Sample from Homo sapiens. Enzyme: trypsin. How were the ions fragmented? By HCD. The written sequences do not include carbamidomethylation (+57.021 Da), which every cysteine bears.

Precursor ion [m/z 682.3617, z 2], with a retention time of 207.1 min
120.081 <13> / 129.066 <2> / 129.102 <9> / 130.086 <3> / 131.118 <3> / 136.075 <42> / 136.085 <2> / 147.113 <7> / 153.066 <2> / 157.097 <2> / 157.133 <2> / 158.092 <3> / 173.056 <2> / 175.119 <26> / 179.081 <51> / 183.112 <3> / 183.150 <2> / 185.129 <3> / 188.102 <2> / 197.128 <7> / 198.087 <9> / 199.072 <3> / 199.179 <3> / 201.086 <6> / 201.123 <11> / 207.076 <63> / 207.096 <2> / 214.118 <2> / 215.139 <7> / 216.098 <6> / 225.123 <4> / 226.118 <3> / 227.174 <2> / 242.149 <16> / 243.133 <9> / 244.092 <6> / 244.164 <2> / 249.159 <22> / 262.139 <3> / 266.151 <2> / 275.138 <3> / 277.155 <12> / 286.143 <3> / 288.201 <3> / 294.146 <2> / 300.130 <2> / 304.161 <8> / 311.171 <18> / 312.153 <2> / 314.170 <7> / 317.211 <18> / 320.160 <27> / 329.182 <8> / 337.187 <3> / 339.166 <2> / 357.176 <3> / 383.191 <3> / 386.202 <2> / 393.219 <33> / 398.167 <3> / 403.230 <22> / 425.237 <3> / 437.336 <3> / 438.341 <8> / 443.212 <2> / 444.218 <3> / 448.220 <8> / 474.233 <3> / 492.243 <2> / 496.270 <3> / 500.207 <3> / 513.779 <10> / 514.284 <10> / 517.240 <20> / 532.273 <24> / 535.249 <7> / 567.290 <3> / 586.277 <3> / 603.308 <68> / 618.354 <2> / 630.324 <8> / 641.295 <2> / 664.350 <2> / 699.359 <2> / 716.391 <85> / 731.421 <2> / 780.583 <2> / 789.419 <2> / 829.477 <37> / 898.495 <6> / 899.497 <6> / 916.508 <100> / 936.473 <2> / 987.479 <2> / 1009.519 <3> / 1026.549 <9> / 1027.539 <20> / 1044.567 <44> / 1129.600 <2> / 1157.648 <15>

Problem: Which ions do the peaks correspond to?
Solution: 136.075 -> Imm-Y | 157.133 -> int. LA-CO | 158.092 -> y1-NH3 | 175.119 -> y1 | 179.081 -> a1 | 183.112 -> int. SL-H2O | 185.129 -> int. LA | 188.102 -> int. QS-CO | 198.087 -> int. QS-H2O | 199.179 -> int. LL-CO | 201.086 -> int. AE | 201.123 -> int. SL | 207.076 -> b1 | 216.098 -> int. QS | 227.174 -> int. LL | 242.149 -> int. LQ | 304.161 -> y2 | 311.171 -> int. LQS-H2O | 314.170 -> int. LAE | 320.160 -> b2 | 329.182 -> int. LQS | 386.202 -> y3-NH3 | 403.230 -> y3 | 448.220 -> b3 | 513.779 -> y9-H2O 2+ | 514.284 -> y9-H2O 2+ isotope | 517.240 -> b4-H2O | 532.273 -> y4 | 535.249 -> b4 | 586.277 -> y5-NH3 | 603.308 -> y5 | 630.324 -> b5-H2O | 716.391 -> y6 | 829.477 -> y7 | 898.495 -> y8-H2O | 899.497 -> y8-H2O isotope | 916.508 -> y8 | 1026.549 -> y9-H2O | 1027.539 -> y9-NH3 | 1044.567 -> y9 | 1157.648 -> y10

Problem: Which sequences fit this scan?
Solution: {"[+43.0058]-YLQSLLAEVER": "high"}

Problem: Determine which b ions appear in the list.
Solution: b1, b2, b3 and b4.

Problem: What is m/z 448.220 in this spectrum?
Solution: The ion observed at m/z 448.220 is b3. It represents the first 3 residues (YLQ), charge 1+.

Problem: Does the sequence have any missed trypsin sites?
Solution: No, none.